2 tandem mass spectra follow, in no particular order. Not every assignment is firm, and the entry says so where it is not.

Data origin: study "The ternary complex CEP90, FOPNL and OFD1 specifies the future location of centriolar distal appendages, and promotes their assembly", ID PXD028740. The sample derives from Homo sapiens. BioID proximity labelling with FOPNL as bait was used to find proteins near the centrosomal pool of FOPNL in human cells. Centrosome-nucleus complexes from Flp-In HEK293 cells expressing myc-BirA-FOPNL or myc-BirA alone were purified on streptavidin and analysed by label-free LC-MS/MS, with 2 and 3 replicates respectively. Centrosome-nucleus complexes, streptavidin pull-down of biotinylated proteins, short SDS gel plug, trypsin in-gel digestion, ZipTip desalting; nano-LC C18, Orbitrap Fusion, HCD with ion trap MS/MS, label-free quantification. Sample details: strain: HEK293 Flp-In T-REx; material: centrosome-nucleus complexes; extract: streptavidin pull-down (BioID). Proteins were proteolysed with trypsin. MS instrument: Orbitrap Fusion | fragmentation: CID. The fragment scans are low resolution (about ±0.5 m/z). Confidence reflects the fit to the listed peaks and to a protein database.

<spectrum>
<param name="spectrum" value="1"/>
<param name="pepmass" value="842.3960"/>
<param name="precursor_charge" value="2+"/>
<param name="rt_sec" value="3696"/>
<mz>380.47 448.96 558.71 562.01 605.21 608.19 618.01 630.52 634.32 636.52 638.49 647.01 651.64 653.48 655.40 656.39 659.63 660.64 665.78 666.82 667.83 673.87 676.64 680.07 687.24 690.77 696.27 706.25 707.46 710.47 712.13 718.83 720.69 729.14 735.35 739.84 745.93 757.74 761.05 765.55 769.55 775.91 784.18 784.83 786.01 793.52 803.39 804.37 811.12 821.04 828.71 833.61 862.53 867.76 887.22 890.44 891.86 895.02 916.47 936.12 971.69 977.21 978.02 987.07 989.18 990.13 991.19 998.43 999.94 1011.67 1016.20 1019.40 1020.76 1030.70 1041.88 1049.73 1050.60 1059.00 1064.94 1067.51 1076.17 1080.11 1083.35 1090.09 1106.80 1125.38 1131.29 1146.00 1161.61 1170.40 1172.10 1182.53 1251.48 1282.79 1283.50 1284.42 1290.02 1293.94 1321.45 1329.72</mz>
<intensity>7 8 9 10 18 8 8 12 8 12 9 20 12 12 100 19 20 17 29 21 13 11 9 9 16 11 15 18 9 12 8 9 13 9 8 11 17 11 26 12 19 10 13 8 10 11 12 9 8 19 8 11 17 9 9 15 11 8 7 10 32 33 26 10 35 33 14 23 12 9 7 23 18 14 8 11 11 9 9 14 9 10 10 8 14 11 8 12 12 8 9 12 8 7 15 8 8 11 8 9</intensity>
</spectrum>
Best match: no confident match

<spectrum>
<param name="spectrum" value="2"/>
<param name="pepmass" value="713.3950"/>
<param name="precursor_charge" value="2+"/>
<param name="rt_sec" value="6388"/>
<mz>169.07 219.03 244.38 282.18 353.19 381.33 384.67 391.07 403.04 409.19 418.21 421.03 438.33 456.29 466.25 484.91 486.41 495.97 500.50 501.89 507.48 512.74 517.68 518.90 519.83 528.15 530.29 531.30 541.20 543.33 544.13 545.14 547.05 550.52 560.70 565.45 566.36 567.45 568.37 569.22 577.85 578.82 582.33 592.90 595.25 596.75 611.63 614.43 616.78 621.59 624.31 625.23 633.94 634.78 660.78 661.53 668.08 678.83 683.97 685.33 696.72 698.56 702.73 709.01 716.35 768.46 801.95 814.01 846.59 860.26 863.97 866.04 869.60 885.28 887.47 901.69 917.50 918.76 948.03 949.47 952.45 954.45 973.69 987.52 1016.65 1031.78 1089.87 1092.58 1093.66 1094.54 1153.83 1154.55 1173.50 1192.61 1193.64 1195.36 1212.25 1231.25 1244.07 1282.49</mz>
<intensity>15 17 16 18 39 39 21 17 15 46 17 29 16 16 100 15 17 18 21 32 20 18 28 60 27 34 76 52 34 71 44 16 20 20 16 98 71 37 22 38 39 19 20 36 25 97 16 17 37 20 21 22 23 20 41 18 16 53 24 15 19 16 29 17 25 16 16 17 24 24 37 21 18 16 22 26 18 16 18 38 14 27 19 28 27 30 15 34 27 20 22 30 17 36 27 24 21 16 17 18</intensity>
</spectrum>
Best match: unassigned